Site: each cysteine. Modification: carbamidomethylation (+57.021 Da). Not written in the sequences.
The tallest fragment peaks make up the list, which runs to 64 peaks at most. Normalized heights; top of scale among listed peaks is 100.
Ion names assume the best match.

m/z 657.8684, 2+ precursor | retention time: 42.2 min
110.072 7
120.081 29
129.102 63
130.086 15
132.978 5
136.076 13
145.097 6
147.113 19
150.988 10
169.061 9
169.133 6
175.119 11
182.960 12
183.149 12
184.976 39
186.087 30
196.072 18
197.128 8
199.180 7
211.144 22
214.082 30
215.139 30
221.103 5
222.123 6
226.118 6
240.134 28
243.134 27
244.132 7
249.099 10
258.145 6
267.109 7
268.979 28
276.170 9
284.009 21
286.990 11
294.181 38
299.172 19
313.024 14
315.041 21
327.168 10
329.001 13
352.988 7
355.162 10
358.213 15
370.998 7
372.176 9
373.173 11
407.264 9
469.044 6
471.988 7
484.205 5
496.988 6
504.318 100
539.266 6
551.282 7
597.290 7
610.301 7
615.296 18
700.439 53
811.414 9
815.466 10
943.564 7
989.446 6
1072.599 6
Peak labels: y1 at 147.113, y2 at 294.181, y3 at 407.264, y4 at 504.318, y6 at 700.439, y7 at 815.466, y8 at 943.564, y9 at 1072.599, b2 at 243.134, b3 at 372.176, b5 at 615.296, b7 at 811.414, y1-H2O at 129.102, y1-NH3 at 130.086, y2-H2O at 276.170, b5-H2O at 597.290, a2 at 215.139, internal EKD-H2O at 355.162, internal PLF at 358.213, internal EKD at 373.173, imm. F at 120.081
Leading candidate: LEEKDPVPLFK
How sure: confident
Modified residues: none
Elemental formula: C62H99N13O18
Theoretical neutral mass: 1313.7231 Da
Measured neutral mass: 1313.722 Da
Stretches of unproven order: L1-E2, P6-V7

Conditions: The material is from Homo sapiens. Peptide fragmentation: HCD.